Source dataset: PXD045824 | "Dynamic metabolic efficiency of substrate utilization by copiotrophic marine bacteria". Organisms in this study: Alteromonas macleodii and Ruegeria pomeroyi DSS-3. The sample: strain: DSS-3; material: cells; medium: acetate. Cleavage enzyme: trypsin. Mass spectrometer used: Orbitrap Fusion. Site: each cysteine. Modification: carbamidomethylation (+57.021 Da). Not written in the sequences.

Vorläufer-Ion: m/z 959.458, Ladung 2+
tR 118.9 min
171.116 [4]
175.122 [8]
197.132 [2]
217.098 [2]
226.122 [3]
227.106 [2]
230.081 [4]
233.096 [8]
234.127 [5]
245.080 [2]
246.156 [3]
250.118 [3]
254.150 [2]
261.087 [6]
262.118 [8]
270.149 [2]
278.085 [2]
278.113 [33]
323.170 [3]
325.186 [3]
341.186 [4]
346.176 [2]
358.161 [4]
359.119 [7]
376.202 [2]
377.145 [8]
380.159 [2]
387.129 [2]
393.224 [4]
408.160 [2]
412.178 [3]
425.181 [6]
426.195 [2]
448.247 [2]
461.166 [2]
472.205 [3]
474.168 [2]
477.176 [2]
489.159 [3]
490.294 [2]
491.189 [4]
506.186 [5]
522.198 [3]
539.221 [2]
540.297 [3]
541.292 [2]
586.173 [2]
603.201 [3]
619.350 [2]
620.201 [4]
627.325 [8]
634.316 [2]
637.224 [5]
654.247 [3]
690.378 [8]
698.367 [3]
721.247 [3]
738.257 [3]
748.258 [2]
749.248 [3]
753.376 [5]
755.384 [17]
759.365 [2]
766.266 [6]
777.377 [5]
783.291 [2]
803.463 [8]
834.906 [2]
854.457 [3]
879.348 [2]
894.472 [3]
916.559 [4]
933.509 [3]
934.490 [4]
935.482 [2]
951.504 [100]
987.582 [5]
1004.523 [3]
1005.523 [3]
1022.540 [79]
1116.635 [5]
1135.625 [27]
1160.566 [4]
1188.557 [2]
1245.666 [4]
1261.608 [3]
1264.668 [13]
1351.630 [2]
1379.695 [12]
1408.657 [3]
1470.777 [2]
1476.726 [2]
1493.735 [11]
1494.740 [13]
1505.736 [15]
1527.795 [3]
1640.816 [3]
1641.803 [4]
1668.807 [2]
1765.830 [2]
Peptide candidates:
1. YNFNDEIAPVGASFFAR, probability 99%
Modifications: none | Monoisotopic mass: 1916.9057 Da | Intensity explained: 67% | Bonds covered: 14 of 16 | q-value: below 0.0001
Identified fragments: 246.156 y2, 250.118 a2, 254.150 internal PVG, 261.087 b2-NH3, 262.118 internal NF, 278.113 b2, 325.186 internal APVG, 358.161 internal DEI, 359.119 internal NDE, 377.145 internal FND, 393.224 y3, 408.160 b3-NH3, 425.181 b3, 472.205 internal NDEI, 491.189 internal NFND, 506.186 internal FNDE, 522.198 b4-NH3, 539.221 b4, 540.297 y4, 627.325 y5, 637.224 b5-NH3, 654.247 b5, 698.367 y6, 755.384 y7, 766.266 b6-NH3, 783.291 b6, 854.457 y8, 879.348 b7-NH3, 951.504 y9, 1004.523 y10-H2O, 1005.523 y10-NH3, 1022.540 y10, 1135.625 y11, 1264.668 y12, 1379.695 y13, 1493.735 y14, 1494.740 y14+i, 1640.816 y15
Likely also present: SKFGEEVPEGGAYGPQEEALIAELTTR, 3+, precursor 960.14. Ions: 490.294 y4, 690.378 y6, 777.377 b7, 803.463 y7, 987.582 y9, 1188.557 b12, 1245.666 y11, 1470.777 y13, 1527.795 y14